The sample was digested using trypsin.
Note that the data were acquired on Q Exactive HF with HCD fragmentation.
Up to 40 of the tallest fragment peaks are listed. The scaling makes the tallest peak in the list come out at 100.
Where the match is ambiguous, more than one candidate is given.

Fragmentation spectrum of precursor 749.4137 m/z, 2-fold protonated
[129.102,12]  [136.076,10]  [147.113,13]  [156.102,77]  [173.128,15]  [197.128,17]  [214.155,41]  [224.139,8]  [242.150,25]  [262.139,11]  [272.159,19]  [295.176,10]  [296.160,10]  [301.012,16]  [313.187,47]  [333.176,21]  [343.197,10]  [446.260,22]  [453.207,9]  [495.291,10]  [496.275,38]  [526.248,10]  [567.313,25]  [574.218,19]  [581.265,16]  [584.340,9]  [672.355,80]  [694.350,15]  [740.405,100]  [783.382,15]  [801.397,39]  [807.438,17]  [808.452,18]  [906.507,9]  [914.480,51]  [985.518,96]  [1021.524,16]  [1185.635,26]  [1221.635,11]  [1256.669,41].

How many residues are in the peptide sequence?
Number of residues: 13.

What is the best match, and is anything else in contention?
1. QLAK(lac)AIEPELADK [0.90]

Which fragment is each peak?
129.102: y1-H2O, 147.113: y1, 214.155: a2, 224.139: b2-H2O, 242.150: b2, 262.139: y2, 272.159: int(AK(lac)), 295.176: b3-H2O, 296.160: b3-NH3, 313.187: b3, 333.176: y3, 343.197: int(AK(lac)A), 446.260: y4, 495.291: b4-H2O, 496.275: b4-NH3, 526.248: int(PELAD), 567.313: b5-NH3, 584.340: b5, 672.355: y6, 740.405: precursor-H2O^2+, 783.382: y7-H2O, 801.397: y7, 808.452: b7-H2O, 914.480: y8, 985.518: y9, 1185.635: y10, 1256.669: y11

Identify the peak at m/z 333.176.
Assignment for m/z 333.176: y3, i.e. the last 3 residues (ADK), charge 1+.